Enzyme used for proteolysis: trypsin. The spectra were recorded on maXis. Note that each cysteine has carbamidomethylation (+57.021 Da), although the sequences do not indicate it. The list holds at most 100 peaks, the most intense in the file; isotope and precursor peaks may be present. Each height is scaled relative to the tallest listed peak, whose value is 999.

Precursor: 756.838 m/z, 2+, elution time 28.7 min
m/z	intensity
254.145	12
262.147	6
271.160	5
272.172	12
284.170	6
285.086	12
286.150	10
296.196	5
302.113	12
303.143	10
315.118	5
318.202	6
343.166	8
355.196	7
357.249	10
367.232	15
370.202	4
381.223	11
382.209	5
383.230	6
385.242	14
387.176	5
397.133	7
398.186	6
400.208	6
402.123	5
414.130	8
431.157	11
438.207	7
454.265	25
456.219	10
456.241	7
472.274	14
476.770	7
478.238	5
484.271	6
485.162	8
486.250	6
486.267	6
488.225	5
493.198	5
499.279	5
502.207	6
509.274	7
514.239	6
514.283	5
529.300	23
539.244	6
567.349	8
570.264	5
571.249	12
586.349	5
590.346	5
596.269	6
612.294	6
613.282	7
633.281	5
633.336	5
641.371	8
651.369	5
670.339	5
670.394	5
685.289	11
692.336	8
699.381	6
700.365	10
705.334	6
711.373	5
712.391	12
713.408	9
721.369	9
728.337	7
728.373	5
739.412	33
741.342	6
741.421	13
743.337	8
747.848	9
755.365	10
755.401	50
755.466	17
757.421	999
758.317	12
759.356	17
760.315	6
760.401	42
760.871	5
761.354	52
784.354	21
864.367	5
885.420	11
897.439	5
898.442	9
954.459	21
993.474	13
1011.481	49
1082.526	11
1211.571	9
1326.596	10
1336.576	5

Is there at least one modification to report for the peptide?
No, none.

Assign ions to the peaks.
- 284.17: y2 +HK
- 456.22: y4 +GD
- 571.25: y5 +D
- 685.29: y6 +N
- 784.35: y7 +V
- 897.44: y8 +L
- 954.46: y9 +G
- 1011.48: y10 +G
- 1082.53: y11 +A
- 1211.57: y12 +E
- 1326.60: y13 +D
- 302.11: b2 +WD
- 431.16: b3 +E
- 438.21: y4-H2O
- 993.47: y10-H2O
- 747.85: p-H2O²⁺
- 402.12: NDGD internal

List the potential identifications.
WDEAGGLVNDGDHK (99%)

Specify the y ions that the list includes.
y2, y4, y5, y6, y7, y8, y9, y10, y11, y12 and y13.